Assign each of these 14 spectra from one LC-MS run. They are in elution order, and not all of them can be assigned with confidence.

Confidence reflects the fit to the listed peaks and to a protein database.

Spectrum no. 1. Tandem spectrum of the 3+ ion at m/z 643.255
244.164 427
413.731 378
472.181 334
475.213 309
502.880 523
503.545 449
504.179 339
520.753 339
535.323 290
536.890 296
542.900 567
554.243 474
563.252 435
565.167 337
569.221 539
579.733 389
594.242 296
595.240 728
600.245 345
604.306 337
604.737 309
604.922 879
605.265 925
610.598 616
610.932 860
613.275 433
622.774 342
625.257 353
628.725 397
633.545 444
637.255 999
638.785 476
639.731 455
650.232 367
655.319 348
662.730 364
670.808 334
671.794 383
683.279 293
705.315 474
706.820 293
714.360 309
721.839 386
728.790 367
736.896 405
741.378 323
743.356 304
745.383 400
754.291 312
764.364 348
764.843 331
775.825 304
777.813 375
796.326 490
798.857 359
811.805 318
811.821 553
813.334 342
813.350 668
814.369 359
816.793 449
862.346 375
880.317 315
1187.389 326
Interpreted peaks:
- y5, 604.306
- y6, 741.378
- y12²⁺, 754.291
- y13²⁺, 811.821
- y14²⁺, 862.346
- b6, 605.265
- b10, 1187.389
- b11²⁺, 662.730
- y10-H3PO4²⁺, 613.275
- y12-H3PO4²⁺, 705.315
- y14-H3PO4²⁺, 813.350
- precursor-H3PO4³⁺, 610.598
- precursor-H2O³⁺, 637.255
- precursor-H3PO4³⁺ isotope, 610.932
Proposed peptide: GFTDSPHYS[+79.9663]DHLNDSR 0.55 / GFTDS[+79.9663]PHYSDHLNDSR 0.30
The site of the modification is ambiguous.
Taxon: Homo sapiens; Neutral mass: 1926.743 Da

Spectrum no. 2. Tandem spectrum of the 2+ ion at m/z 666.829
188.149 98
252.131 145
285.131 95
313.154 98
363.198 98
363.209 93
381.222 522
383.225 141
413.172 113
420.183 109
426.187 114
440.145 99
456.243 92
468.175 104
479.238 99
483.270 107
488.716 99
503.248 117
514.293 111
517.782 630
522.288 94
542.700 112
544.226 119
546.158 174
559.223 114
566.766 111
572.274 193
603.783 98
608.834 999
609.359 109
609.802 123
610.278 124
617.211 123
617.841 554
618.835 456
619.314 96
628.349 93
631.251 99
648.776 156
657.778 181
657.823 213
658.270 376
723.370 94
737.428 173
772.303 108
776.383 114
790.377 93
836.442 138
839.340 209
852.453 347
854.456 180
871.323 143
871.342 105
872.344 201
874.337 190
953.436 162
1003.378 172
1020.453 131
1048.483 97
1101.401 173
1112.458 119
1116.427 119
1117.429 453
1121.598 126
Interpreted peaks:
- y3, 381.222
- y6, 737.428
- y7, 852.453
- y8²⁺, 483.270
- y9²⁺, 566.766
- y10²⁺, 610.278
- b7, 839.340
- b7²⁺, 420.183
- y3-H2O, 363.209
- y9-H3PO4²⁺, 517.782
- y10-H3PO4, 1121.598
- b4-H3PO4, 383.225
- b8-H3PO4, 854.456
- precursor-H3PO4²⁺, 617.841
- precursor-H2O²⁺, 657.823
Proposed peptide: LSS[+79.9663]LDDKIPHK 0.98
PTMs: phosphorylation on S3; Intensity explained: 32%; Taxon: Homo sapiens; Neutral mass: 1331.643 Da

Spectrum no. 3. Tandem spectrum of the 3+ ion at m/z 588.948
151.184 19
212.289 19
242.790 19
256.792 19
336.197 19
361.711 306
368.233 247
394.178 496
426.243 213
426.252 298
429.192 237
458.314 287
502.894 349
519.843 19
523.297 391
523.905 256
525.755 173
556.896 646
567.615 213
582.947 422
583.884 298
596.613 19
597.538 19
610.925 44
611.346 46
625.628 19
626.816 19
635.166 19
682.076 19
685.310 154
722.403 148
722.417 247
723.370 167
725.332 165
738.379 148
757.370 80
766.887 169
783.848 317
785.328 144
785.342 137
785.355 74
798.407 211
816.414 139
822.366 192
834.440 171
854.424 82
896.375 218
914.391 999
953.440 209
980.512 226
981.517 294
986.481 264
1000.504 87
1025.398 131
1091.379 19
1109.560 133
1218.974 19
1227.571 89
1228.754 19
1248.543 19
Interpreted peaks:
- y7, 785.342
- y8, 914.391
- b4, 368.233
- b8, 722.417
- b8²⁺, 361.711
- b9²⁺, 426.243
- b10, 980.512
- y8-H3PO4, 816.414
- y8-H2O, 896.375
- y9-H2O, 1025.398
- b9-NH3, 834.440
- precursor-H2O³⁺, 582.947
Proposed peptide: KAPAGPSLEETSVSS[+79.9663]PK 0.60 / KAPAGPSLEETSVS[+79.9663]SPK 0.20 / KAPAGPSLEETS[+79.9663]VSSPK 0.10
The site of the modification is ambiguous.
Taxon: Homo sapiens; Neutral mass: 1763.822 Da

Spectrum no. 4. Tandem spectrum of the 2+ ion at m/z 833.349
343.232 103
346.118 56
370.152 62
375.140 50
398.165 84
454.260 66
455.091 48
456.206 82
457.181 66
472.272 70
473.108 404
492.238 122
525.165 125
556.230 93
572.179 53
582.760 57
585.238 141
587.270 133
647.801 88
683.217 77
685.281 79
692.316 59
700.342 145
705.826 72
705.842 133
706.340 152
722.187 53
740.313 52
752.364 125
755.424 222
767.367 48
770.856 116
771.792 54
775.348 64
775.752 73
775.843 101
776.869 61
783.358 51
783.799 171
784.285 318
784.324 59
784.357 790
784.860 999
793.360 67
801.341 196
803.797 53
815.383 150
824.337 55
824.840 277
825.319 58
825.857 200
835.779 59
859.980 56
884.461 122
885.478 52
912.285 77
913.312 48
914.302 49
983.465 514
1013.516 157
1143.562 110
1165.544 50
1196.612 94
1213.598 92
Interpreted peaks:
- y5, 587.270
- y6, 700.342
- y7, 815.383
- y9, 983.465
- y9²⁺, 492.238
- y13²⁺, 740.313
- b5, 683.217
- y12-H3PO4²⁺, 647.801
- b3-H2O, 370.152
- b4-H3PO4, 457.181
- b5-H3PO4, 585.238
- precursor-H3PO4²⁺, 784.357
- precursor-CH4SO²⁺, 801.341
- precursor-H2O²⁺, 824.337
- precursor-NH3²⁺, 824.840
- precursor-H3PO4²⁺ isotope, 784.860
Proposed peptide: WSNS[+79.9663]QPADLAHM[+15.9949]GR 0.85 / WS[+79.9663]NSQPADLAHM[+15.9949]GR 0.15
The site of the modification is ambiguous.
PTMs: phosphorylation on S4 and oxidation on M12; Intensity explained: 45%; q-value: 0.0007; Taxon: Homo sapiens; Neutral mass: 1664.683 Da

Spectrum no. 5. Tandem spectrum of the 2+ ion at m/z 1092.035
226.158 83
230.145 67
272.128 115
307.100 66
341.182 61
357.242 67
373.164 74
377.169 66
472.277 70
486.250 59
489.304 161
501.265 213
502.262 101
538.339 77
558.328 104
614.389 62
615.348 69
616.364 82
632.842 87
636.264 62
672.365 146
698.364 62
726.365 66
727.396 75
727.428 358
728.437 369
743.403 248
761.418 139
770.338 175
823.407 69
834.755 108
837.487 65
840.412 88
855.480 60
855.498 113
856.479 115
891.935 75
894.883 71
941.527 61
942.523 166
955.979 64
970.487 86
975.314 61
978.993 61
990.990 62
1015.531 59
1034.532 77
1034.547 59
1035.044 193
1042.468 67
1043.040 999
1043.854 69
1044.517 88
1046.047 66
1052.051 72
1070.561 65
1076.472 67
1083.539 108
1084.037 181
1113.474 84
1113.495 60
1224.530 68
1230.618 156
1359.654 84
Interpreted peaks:
- y4, 489.304
- y7, 770.338
- y11, 1113.495
- b5, 501.265
- b7, 727.428
- b8, 855.498
- b9, 942.523
- y4-NH3, 472.277
- y5-H3PO4, 558.328
- y6-H3PO4, 615.348
- y7-H3PO4, 672.365
- y8-H3PO4, 743.403
- y11-H3PO4, 1015.531
- y12-NH3, 1224.530
- y13-H3PO4, 1230.618
- y20-H3PO4²⁺, 978.993
- b8-H2O, 837.487
- b14-H2O²⁺, 698.364
- precursor-H3PO4²⁺, 1043.040
- precursor-NH3²⁺, 1083.539
- precursor-NH3²⁺ isotope, 1084.037
Proposed peptide: KTAAELLQSQGSQAGGS[+79.9663]QTLK 0.98
PTMs: phosphorylation on S17; Intensity explained: 50%; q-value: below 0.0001; Taxon: Homo sapiens; Neutral mass: 2182.055 Da

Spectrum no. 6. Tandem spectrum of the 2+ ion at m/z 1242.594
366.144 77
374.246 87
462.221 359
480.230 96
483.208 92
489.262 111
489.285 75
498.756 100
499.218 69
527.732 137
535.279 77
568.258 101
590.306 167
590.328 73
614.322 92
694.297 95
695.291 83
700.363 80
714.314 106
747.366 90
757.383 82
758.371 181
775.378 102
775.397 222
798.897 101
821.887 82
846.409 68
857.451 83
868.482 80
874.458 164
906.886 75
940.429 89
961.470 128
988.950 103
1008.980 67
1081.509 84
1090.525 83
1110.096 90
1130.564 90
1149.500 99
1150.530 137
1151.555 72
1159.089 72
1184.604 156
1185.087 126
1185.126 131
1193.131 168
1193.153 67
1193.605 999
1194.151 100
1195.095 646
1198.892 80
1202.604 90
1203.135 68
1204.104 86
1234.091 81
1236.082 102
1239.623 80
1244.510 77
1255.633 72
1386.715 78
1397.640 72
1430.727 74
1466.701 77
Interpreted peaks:
- y3, 374.246
- y4, 489.262
- y5, 590.306
- y7, 775.397
- y8, 874.458
- y14, 1430.727
- b4, 462.221
- b13, 1466.701
- y6-H2O, 700.363
- y7-H2O, 757.383
- y7-NH3, 758.371
- y8-NH3, 857.451
- y20-NH3²⁺, 1081.509
- b10-H2O, 1149.500
- b16-H2O²⁺, 846.409
- precursor-H3PO4²⁺, 1193.605
- precursor-NH3²⁺, 1234.091
Proposed peptide: [-17.0265]-QGHRPLSQS[+79.9663]IVEAGSVGQTDLNK 0.50 / [-17.0265]-QGHRPLS[+79.9663]QSIVEAGSVGQTDLNK 0.30
The site of the modification is ambiguous.
Taxon: Homo sapiens; Neutral mass: 2483.173 Da

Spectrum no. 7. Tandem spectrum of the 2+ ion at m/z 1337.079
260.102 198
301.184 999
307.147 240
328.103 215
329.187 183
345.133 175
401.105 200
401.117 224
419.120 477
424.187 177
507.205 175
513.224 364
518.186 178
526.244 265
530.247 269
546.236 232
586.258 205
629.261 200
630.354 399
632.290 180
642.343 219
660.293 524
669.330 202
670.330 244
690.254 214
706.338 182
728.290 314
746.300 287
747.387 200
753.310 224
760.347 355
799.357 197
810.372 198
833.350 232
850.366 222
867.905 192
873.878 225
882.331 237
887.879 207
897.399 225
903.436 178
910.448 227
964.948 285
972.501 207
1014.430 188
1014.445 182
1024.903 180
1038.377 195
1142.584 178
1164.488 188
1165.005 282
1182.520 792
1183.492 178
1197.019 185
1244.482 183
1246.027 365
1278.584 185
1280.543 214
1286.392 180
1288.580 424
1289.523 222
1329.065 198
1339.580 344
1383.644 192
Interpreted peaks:
- y3, 301.184
- y5, 530.247
- y7, 760.347
- y8, 897.399
- y11, 1182.520
- b6, 746.300
- y5-NH3, 513.224
- y11-H2O, 1164.488
- y12-H2O²⁺, 632.290
- y16-H3PO4²⁺, 810.372
- y16-H2O²⁺, 850.366
- b6-H2O, 728.290
- internal-C[+57.0215]EE, 419.120
- internal-VC[+57.0215]EE, 518.186
Proposed peptide: EVVC[+57.0215]EEPLS[+79.9663]PATVPGMHTEDNPGK 0.55 / EVVC[+57.0215]EEPLSPAT[+79.9663]VPGMHTEDNPGK 0.30
The site of the modification is ambiguous.
Taxon: Homo sapiens; Neutral mass: 2672.143 Da

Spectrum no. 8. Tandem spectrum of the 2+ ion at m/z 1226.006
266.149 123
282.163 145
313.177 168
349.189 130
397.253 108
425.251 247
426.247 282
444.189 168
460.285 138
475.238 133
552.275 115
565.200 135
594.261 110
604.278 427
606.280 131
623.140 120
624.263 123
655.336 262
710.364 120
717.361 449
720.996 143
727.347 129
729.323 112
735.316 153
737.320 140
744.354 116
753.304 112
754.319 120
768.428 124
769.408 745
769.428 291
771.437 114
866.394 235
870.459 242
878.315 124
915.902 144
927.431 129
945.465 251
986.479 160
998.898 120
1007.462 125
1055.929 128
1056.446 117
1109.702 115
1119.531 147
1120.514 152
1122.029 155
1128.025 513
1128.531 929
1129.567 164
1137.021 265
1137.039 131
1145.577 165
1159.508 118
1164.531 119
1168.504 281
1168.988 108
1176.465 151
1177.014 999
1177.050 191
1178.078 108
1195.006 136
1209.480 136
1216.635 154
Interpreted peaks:
- y3, 475.238
- y4, 604.278
- y5, 717.361
- y7, 945.465
- b5, 624.263
- b6, 753.304
- b7, 866.394
- y15-H3PO4²⁺, 915.902
- y17-H3PO4²⁺, 1055.929
- b4-H3PO4, 425.251
- b6-H3PO4, 655.336
- b7-H3PO4, 768.428
- precursor-H3PO4²⁺, 1177.014
Proposed peptide: KNS[+79.9663]ITEIS[+79.9663]DNEDDLLEYHR 0.80 / KNSIT[+79.9663]EIS[+79.9663]DNEDDLLEYHR 0.10
The site of the modification is ambiguous.
Taxon: Homo sapiens; Neutral mass: 2449.997 Da

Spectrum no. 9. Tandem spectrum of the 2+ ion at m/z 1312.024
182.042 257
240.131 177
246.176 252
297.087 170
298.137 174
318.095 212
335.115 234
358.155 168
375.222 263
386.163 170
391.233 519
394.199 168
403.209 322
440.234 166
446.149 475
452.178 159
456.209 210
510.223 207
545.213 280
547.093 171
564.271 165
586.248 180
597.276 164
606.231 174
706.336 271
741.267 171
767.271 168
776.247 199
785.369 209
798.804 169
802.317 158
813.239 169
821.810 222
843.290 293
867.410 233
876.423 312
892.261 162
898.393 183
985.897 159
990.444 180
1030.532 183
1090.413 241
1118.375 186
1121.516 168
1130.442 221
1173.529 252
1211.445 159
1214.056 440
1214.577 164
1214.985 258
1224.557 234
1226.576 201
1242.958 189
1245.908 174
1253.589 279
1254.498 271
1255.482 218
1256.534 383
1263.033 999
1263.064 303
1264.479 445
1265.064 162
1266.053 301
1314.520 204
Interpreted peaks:
- y3, 403.209
- y10, 1253.589
- b5, 386.163
- b7, 586.248
- b11, 1090.413
- b9-NH3, 843.290
- precursor-H3PO4²⁺, 1263.033
Proposed peptide: AGGAEAENC[+57.0215]ETIS[+79.9663]EGS[+79.9663]IDRIPMR 0.55
Neutral mass: 2622.033 Da

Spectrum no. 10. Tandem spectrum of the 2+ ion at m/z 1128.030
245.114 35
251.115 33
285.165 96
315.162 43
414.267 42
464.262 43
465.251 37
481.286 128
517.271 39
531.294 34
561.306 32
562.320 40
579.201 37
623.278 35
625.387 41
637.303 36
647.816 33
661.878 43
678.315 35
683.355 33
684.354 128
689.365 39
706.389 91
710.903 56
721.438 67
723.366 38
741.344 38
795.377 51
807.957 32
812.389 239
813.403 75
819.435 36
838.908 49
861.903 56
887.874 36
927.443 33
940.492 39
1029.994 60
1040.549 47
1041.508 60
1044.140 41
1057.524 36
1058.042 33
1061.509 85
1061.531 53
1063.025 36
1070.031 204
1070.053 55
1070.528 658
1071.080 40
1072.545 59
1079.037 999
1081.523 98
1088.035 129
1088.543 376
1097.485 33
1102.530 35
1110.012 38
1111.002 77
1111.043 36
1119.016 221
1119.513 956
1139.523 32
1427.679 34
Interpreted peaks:
- y5, 683.355
- y6, 812.389
- y15²⁺, 887.874
- b2, 285.165
- b4, 481.286
- b6, 706.389
- y6-NH3, 795.377
- y15-H3PO4²⁺, 838.908
- b4-NH3, 464.262
- b5-NH3, 561.306
- b6-NH3, 689.365
- precursor-H3PO4²⁺, 1079.037
- precursor-H2O²⁺, 1119.016
- precursor-NH3²⁺, 1119.513
Proposed peptide: QRPVPQPSSAS[+79.9663]LDEYTLMR 0.35 / QRPVPQPSS[+79.9663]ASLDEYTLMR 0.30 / QRPVPQPS[+79.9663]SASLDEYTLMR 0.25
The site of the modification is ambiguous.
Taxon: Homo sapiens; Neutral mass: 2254.045 Da

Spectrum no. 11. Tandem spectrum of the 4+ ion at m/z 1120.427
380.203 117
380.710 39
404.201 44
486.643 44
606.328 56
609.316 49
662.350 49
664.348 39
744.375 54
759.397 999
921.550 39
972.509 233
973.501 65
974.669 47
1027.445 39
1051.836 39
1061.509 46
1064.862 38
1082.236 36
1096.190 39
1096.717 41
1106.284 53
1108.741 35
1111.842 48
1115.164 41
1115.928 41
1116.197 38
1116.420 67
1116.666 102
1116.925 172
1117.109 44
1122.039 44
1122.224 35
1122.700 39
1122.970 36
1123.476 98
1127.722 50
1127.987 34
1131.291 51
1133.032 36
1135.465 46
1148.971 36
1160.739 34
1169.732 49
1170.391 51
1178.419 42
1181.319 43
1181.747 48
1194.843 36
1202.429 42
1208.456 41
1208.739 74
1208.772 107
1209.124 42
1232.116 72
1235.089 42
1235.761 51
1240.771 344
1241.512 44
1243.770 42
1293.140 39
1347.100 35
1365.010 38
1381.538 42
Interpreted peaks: no assignments
Proposed peptide: not identified
Neutral mass: 4477.679 Da

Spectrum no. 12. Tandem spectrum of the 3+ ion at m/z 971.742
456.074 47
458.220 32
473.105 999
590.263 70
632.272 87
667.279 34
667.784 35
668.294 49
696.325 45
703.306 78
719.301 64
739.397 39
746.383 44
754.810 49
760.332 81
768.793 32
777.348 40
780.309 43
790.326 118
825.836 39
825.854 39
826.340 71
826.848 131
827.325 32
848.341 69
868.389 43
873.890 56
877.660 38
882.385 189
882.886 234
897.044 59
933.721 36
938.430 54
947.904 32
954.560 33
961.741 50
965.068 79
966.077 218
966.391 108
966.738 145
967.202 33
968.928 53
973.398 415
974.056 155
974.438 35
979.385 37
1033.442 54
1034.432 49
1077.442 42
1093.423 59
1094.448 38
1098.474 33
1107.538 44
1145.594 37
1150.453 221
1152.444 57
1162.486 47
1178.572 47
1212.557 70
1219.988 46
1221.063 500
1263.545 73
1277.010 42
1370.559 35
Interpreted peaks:
- y11²⁺, 667.784
- y13²⁺, 825.854
- y14²⁺, 882.385
- b9, 1150.453
- b10, 1263.545
- b12²⁺, 790.326
- y10-H3PO4, 1107.538
- y14-NH3²⁺, 873.890
- precursor-NH3³⁺, 966.077
- y14²⁺ isotope, 882.886
Proposed peptide: [+42.0106]-EAWES[+79.9663]SQPLLRC[+57.0215]EIPC[+57.0215]PLPGT[+79.9663]DR 0.30 / [+42.0106]-EAWESS[+79.9663]QPLLRC[+57.0215]EIPC[+57.0215]PLPGT[+79.9663]DR 0.15 / GDGDS[+79.9663]GRSQREGQGEGETQEAAAATAAAR 0.05
Neutral mass: 2912.204 Da

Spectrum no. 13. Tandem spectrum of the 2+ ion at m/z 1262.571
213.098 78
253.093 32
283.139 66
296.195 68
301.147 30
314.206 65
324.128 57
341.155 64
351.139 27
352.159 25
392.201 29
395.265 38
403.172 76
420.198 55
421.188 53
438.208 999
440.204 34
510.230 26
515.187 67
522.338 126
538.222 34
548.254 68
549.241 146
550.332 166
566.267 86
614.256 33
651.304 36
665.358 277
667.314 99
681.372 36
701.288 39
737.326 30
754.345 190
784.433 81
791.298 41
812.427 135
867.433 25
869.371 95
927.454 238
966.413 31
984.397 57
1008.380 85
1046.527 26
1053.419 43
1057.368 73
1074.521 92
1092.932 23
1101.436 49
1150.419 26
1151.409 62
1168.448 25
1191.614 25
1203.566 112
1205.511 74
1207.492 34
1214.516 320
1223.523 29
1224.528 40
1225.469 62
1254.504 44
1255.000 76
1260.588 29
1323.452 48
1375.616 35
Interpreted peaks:
- y5, 681.372
- y7, 867.433
- y10, 1191.614
- b5, 538.222
- b6, 651.304
- b9, 966.413
- a5, 510.230
Proposed peptide: LDDGHLNNSLSS[+79.9663]PVQADVYFPR 0.55 / LDDGHLNNSLS[+79.9663]SPVQADVYFPR 0.35
The site of the modification is ambiguous.
Taxon: Homo sapiens; Neutral mass: 2523.127 Da

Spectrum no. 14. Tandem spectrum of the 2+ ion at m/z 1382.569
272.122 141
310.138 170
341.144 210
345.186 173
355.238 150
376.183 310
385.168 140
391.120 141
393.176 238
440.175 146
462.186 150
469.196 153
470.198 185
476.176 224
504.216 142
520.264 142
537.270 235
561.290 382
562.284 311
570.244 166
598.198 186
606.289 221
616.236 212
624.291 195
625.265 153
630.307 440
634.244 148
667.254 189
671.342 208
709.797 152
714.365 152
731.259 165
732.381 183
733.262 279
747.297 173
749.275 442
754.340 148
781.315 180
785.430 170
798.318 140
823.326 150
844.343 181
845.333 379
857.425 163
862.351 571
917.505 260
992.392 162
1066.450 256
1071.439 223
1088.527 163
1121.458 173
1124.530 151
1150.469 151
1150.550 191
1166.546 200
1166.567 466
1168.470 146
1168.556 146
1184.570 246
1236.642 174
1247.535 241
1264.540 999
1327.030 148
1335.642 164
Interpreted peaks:
- y5, 561.290
- y11, 1264.540
- b6, 634.244
- b7, 749.275
- b8, 862.351
- b10, 1066.450
- y6-H3PO4, 630.307
- y8-H3PO4, 857.425
- y10-NH3, 1150.469
- y11-H3PO4, 1166.567
- y11-NH3, 1247.535
- b4-H2O, 341.144
- b5-H2O, 469.196
- b6-H2O, 616.236
- b7-H2O, 731.259
- b8-H2O, 844.343
- b8-NH3, 845.333
- b9-NH3, 992.392
- internal-GVD, 272.122
- internal-PPD, 310.138
- internal-DLF, 376.183
Proposed peptide: SGVDQM[+15.9949]DLFGDMSTPPDLNS[+79.9663]PTESK 0.90
PTMs: oxidation on M6 and phosphorylation on S20; Intensity explained: 45%; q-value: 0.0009; Taxon: Homo sapiens; Neutral mass: 2763.123 Da

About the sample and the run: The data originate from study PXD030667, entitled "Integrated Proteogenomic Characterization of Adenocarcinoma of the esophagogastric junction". Source species: Homo sapiens. Digestion was done with trypsin. The data come from autoflex.